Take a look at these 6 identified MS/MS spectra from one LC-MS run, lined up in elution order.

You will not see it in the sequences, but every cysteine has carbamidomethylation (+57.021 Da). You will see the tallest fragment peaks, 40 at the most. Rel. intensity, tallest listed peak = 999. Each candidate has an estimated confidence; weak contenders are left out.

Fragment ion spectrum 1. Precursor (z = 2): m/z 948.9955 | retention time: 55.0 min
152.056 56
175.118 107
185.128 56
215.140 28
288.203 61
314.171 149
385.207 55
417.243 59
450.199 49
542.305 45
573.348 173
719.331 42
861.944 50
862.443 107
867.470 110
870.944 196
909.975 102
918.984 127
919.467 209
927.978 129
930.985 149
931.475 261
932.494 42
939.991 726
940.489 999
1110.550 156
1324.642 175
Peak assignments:
- 175.118: y1
- 288.203: y2
- 417.243: y3
- 573.348: y4
- 542.305: b5
- 867.470: b8
- 1110.550: b11
- 1324.642: b13
- 861.944: b16(2+)
- 939.991: precursor-H2O(2+)
- 940.489: precursor-NH3(2+)
Match: LQSGRPVEGADVDRELR, 0.90
Elemental formula: C78H133N27O28
Monoisotopic mass: 1895.9813 Da
Error: -2.6 ppm
Source protein: PhoH-like protein (SPOA0006, Q5LLK3)
Observed mass: 1895.976 Da
Order not fixed by the main ion series: L1-R5, P6-E8, G9-D11, V12-D13

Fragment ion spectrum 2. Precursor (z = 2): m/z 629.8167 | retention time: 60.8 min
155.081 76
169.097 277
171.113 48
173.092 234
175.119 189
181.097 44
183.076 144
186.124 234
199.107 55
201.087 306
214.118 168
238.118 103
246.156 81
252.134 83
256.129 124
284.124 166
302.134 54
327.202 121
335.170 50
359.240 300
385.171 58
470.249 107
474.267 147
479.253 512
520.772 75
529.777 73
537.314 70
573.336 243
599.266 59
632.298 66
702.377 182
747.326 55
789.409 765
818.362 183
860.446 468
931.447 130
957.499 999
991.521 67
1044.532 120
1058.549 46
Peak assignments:
- 175.119: y1
- 246.156: y2
- 359.240: y3
- 474.267: y4
- 573.336: y5
- 702.377: y6
- 789.409: y7
- 860.446: y8
- 957.499: y9
- 479.253: y9(2+)
- 1058.549: y10
- 529.777: y10(2+)
- 201.087: b2
- 302.134: b3
- 470.249: y9-H2O(2+)
- 520.772: y10-H2O(2+)
- 183.076: b2-H2O
- 284.124: b3-H2O
- 173.092: a2
- 169.097: int(PA)
- 171.113: int(TP-CO)
- 181.097: int(TP-H2O)
- 199.107: int(TP)
- 238.118: int(PAS-H2O)
- 256.129: int(PAS)
- 385.171: int(PASE)
- 599.266: int(PASEVD)
Match: EATPASEVDIAR, 0.99
Elemental formula: C52H87N15O21
Monoisotopic mass: 1257.6201 Da
Error: -1.0 ppm
Source protein: Efflux transporter, RND family, MFP subunit (SPO1398, Q5LTL6)
Observed mass: 1257.619 Da
Order not fixed by the main ion series: E1-A2

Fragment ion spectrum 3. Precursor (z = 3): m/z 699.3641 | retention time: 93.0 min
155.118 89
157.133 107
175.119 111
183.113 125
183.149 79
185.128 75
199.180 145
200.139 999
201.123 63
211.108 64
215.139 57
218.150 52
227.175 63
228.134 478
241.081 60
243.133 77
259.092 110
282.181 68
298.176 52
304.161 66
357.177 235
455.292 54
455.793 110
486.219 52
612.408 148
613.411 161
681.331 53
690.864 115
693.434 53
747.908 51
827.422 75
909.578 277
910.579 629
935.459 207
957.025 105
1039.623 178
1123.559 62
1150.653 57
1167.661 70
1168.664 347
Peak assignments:
- 175.119: y1
- 304.161: y2
- 690.864: y13(2+)
- 827.422: y15(2+)
- 935.459: y17(2+)
- 227.175: b2
- 199.180: a2
Match: LLSECLGAGALDRLPPEER, 0.90
Elemental formula: C89H150N26O30S
Monoisotopic mass: 2095.0732 Da
Error: -1.3 ppm
Source protein: Ribosomal RNA small subunit methyltransferase B, putative (SPO3376, Q5LN36)
Observed mass: 2095.070 Da
Order not fixed by the main ion series: S3-E4, C5-L6, G7-E17
Probably mixed in: NIEEPISPALLAK (2+, m/z 697.90): y2 218.150, b2 228.134, b3 357.177, b4 486.219, y6 612.408, y9 909.578, y11 1167.661

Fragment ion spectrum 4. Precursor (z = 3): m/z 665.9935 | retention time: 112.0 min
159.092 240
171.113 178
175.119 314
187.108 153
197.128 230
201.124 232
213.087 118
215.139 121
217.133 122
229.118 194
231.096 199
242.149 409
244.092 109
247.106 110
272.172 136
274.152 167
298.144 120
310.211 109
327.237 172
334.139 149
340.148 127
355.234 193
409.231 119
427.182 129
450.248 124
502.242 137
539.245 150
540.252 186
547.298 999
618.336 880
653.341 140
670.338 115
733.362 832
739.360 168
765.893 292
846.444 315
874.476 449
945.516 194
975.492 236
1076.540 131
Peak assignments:
- 175.119: y1
- 450.248: y4
- 547.298: y5
- 274.152: y5(2+)
- 618.336: y6
- 733.362: y7
- 846.444: y8
- 975.492: y9
- 1076.540: y10
- 670.338: b6
- 539.245: b5-H2O
- 739.360: b7-H2O
- 201.124: int(LS)
- 213.087: int(TE-H2O)
- 229.118: int(LD)
- 231.096: int(TE)
Match: QAELDLSYTEIDAPFAGR, 0.99
Elemental formula: C88H134N22O31
Monoisotopic mass: 1994.9585 Da
Error: +0.1 ppm
Source protein: Efflux transporter, RND family, MFP subunit (SPO1398, Q5LTL6)
Observed mass: 1994.959 Da
Order not fixed by the main ion series: Q1-L6, S7-Y8, F15-G17

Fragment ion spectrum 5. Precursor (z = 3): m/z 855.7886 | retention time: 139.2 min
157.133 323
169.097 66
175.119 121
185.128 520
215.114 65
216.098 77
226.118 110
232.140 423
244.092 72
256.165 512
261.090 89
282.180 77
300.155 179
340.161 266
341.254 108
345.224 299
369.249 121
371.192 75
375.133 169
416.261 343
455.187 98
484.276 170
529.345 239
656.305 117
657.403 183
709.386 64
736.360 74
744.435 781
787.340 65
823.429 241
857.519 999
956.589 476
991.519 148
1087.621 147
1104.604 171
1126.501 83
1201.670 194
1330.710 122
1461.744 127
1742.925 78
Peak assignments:
- 175.119: y1
- 232.140: y2
- 345.224: y3
- 416.261: y4
- 529.345: y5
- 657.403: y6
- 744.435: y7
- 857.519: y8
- 956.589: y9
- 1087.621: y10
- 1201.670: y11
- 1330.710: y12
- 1461.744: y13
- 1742.925: y16
- 185.128: b2
- 256.165: b3
- 369.249: b4
- 484.276: b5
- 709.386: b7
- 823.429: b8
- 991.519: b10
- 1104.604: b11
- 215.114: y2-NH3
- 157.133: a2
- 341.254: a4
- 169.097: int(PA)
- 216.098: int(SQ)
- 226.118: int(PQ)
- 244.092: int(EN)
- 261.090: int(ME)
- 282.180: int(PAL)
- 300.155: int(AID)
- 340.161: int(PQN)
- 375.133: int(MEN)
- 455.187: int(DPQN)
- 656.305: int(PALMEN)
Match: ALAIDPQNPALMENMVLSQLALGR, 0.99
Elemental formula: C111H189N31O34S2
Monoisotopic mass: 2564.3455 Da
Error: -0.6 ppm
Source protein: TPR domain protein (SPO0317, Q5LX99)
Observed mass: 2564.344 Da
Order not fixed by the main ion series: A1-L2, P6-Q7, P9-A10

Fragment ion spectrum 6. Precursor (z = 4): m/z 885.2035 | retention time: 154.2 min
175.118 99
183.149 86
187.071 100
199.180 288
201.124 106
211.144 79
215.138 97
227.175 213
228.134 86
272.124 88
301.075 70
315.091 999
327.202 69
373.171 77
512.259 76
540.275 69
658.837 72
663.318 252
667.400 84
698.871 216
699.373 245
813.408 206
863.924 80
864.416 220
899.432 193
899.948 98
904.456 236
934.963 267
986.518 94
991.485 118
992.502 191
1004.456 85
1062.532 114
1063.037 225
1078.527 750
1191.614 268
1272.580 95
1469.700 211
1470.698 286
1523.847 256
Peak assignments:
- 175.118: y1
- 663.318: y5
- 904.456: y8
- 991.485: y9
- 1078.527: y10
- 1191.614: y11
- 1469.700: y13
- 813.408: y15(2+)
- 863.924: y16(2+)
- 899.432: y17(2+)
- 934.963: y18(2+)
- 1062.532: y21(2+)
- 227.175: b2
- 986.518: b10
- 199.180: a2
- 201.124: int(VT)
- 215.138: int(IT)
- 272.124: int(GVD)
- 327.202: int(AAIA)
- 373.171: int(TGVD)
- 1063.037: y21(2+) 13C
- 1470.698: y13 13C
Match: LITEASGNVTLDTVAAIAATGVDYISSGALTHSYR, 0.90
Elemental formula: C154H249N41O54
Monoisotopic mass: 3536.7999 Da
Error: -4.2 ppm
Source protein: Probable nicotinate-nucleotide pyrophosphorylase [carboxylating] (nadC, Q5LNG0)
Observed mass: 3536.785 Da
Order not fixed by the main ion series: T3-T10, L11-V14, A15-I17, G21-V22, D23-Y24, G28-L30, T31-Y34

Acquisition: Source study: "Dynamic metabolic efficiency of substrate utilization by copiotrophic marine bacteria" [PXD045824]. Species in the dataset: Alteromonas macleodii and Ruegeria pomeroyi DSS-3. Sample details: strain: DSS-3; material: cells; medium: acetate. Protein digestion was performed with trypsin. MS used: Orbitrap Fusion.